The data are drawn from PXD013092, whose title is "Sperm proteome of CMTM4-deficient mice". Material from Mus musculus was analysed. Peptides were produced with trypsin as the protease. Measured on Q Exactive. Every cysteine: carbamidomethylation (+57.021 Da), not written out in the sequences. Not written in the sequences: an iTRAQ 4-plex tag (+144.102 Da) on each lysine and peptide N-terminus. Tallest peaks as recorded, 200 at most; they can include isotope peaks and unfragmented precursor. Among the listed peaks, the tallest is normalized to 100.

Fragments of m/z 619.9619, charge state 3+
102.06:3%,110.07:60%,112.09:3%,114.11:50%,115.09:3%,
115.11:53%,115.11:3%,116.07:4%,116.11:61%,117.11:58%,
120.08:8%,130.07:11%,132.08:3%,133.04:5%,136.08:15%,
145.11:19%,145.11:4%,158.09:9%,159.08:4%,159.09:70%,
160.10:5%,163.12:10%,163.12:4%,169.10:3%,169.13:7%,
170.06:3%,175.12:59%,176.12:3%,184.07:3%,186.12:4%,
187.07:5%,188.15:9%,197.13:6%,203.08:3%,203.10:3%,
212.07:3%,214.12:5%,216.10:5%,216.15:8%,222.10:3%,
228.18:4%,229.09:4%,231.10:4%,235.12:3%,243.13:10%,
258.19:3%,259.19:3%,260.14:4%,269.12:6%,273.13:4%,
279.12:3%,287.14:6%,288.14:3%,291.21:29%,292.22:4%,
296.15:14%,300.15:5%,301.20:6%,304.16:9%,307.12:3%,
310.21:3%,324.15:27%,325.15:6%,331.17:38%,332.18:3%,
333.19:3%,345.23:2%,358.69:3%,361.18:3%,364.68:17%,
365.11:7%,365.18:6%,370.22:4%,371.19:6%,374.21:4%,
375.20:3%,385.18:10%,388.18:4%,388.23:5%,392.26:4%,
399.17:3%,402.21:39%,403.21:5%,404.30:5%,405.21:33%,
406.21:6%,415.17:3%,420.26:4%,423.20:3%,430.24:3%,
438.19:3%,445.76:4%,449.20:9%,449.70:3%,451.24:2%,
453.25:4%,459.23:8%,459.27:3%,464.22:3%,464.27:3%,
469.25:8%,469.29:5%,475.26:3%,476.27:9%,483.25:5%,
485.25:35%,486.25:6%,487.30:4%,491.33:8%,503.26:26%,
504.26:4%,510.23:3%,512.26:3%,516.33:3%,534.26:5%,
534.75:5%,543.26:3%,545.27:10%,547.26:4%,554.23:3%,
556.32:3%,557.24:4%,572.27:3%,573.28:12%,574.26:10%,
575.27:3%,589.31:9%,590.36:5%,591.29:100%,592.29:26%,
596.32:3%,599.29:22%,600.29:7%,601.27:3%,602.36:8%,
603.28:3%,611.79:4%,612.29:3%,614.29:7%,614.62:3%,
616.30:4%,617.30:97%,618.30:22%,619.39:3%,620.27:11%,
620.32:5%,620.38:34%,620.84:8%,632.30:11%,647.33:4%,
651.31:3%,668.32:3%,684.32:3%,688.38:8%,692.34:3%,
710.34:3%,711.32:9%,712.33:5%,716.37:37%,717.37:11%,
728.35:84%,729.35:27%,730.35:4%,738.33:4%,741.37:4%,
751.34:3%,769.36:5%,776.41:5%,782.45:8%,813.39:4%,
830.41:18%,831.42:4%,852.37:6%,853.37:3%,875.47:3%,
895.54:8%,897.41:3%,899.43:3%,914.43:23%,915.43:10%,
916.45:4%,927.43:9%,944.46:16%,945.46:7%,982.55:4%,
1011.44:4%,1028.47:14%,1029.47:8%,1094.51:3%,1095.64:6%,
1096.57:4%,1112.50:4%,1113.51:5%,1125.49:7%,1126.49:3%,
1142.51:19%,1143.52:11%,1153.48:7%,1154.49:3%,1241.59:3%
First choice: ADATNVNNWHWTER
Assignment confidence: high, 99%
Elemental formula: C78[13C]3H116N25[15N]O25; Monoisotopic mass: 1856.8676 Da; Mass error: -2.0 ppm; Cleavages seen: 13 of 13; Protein: Activator of 90 kDa heat shock protein ATPase homolog 1 (Ahsa1, Q8BK64); Location: 17-30; Precursor neutral mass: 1856.864 Da
What each peak is:
imm. E	102.06
imm. H	110.07
imm. R-17	112.09
tag reporter	114.11
tag reporter	115.11
tag reporter	115.11
tag reporter	116.11
tag reporter	117.11
intact tag	145.11
y1-17	158.09
internal DA-28	159.08
imm. W	159.09
imm. W isotope	160.10
y1	175.12
y1 isotope	176.12
internal NV-28	186.12
internal DA	187.07
a1	188.15
internal TE-28	203.10
internal NV	214.12
internal TN	216.10
b1	216.15
internal NN	229.09
internal TE	231.10
y2-17	287.14
internal WT	288.14
y4^2+	296.15
y2	304.16
internal WH	324.15
internal WH isotope	325.15
b2	331.17
b2 isotope	332.18
y5^2+	364.68
y5^2+ isotope	365.18
a3	374.21
y3-17	388.18
b3	402.21
b3 isotope	403.21
y3	405.21
y3 isotope	406.21
internal NNW	415.17
internal NWH	438.19
y6-17^2+	449.20
y6-17^2+ isotope	449.70
a4	475.26
b4-18	485.25
b4-18 isotope	486.25
b4	503.26
b4 isotope	504.26
internal WHW	510.23
y4-18	573.28
y4-17	574.26
y4-17 isotope	575.27
a5	589.31
y4	591.29
y4 isotope	592.29
b5-18	599.29
precursor-17^3+	614.29
precursor-17^3+ isotope	614.62
b5	617.30
b5 isotope	618.30
a6	688.38
y5-18	710.34
y5-17	711.32
y5-17 isotope	712.33
b6	716.37
b6 isotope	717.37
y5	728.35
y5 isotope	729.35
y5 2nd isotope	730.35
b7-17	813.39
b7	830.41
b7 isotope	831.42
y6-17	897.41
y6	914.43
y6 isotope	915.43
b8-17	927.43
b8	944.46
b8 isotope	945.46
y7-17	1011.44
y7	1028.47
y7 isotope	1029.47
b9-17	1113.51
y8-17	1125.49
y8-17 isotope	1126.49
y8	1142.51
y8 isotope	1143.52
y9	1241.59